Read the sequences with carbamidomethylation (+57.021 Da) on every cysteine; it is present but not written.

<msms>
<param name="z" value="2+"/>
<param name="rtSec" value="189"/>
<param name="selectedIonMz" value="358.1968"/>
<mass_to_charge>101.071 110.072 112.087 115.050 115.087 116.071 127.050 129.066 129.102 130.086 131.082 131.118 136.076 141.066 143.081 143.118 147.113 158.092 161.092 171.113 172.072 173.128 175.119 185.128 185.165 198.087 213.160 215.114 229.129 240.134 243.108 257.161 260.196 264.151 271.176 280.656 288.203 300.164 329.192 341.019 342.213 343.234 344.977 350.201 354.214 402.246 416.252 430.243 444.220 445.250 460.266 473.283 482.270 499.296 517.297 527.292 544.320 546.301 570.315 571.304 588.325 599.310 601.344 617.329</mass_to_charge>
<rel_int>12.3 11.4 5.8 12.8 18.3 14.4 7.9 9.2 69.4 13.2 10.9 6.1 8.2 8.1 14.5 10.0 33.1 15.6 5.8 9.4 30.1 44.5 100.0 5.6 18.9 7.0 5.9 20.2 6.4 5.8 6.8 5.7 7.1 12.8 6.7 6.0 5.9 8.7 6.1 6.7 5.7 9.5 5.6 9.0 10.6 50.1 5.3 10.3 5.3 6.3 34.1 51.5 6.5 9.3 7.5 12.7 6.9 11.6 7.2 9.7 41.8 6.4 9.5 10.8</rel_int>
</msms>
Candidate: GGGAAGGLR
Confidence in the match: 99%
Modifications: none
Theoretical neutral mass: 714.3773 Da
Mass error: +2.5 ppm
Matched intensity: 36%
Bond coverage: 6 of 8
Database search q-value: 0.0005
Residues whose order the peaks leave open: none
Identified fragments:
175.12 → y1
288.20 → y2
402.25 → y4
473.28 → y5
544.32 → y6
601.34 → y7
115.05 → b2
172.07 → b3
243.11 → b4
158.09 → y1-NH3
271.18 → y2-NH3
527.29 → y6-NH3
264.15 → y6-NH3++
215.11 → a4
112.09 → imm. R-NH3

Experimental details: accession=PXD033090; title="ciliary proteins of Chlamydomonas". The specimen is from Chlamydomonas reinhardtii. Sample details: strain: 21gr (CC-1690, mt+); genotype: wild type; material: cilia. Enzymatic digestion was performed using trypsin. Mass spectrometer Q Exactive HF, fragmentation HCD.